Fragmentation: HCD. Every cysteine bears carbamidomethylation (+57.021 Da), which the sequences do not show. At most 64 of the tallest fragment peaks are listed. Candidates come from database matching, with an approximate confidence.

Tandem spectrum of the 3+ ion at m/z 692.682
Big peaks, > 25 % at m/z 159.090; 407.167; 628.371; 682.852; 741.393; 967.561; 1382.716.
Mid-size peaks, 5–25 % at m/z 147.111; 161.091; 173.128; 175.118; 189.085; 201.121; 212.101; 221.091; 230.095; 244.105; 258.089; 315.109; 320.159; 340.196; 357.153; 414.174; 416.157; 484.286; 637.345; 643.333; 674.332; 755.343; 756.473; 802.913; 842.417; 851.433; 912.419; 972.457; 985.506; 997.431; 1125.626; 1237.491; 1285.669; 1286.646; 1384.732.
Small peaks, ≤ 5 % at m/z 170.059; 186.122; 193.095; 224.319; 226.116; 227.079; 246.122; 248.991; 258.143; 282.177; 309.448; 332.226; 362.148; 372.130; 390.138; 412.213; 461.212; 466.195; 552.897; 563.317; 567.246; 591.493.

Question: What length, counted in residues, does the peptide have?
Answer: Its length is 19 residues.

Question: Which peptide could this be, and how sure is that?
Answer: TSWGYVPCGTPNKPSVAVR [0.99]

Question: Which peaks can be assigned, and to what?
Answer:
967.561 → y9
159.090 → imm(W)
628.371 → y6
1382.716 → y13
741.393 → y14^2
407.167 → internal WGY
682.852 → y13-H2O^2
851.433 → y16^2
416.157 → internal PCGT
244.105 → internal WG
175.118 → y1
258.089 → internal PC
1125.626 → y11
643.333 → y12^2
1285.669 → y12
230.095 → internal PC-CO
340.196 → internal PNK
161.091 → a2
221.091 → internal GY
414.174 → b4-H2O
842.417 → y16-H2O^2
315.109 → internal PCG
189.085 → b2
320.159 → internal GYV
484.286 → y9^2
212.101 → internal PN
357.153 → b3-H2O
756.473 → y7
563.317 → y11^2
258.143 → internal SVA
193.095 → internal GY-CO

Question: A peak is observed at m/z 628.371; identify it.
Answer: That's y6 at m/z 628.371, in other words the last 6 residues (PSVAVR), charge 1+.

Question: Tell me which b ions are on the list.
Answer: b2.

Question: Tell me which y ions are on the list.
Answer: y1, y6, y7, y9, y11, y12, y13, y14 and y16.

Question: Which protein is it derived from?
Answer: Kallikrein-1 (KLK1, P06870), residues 228 to 246.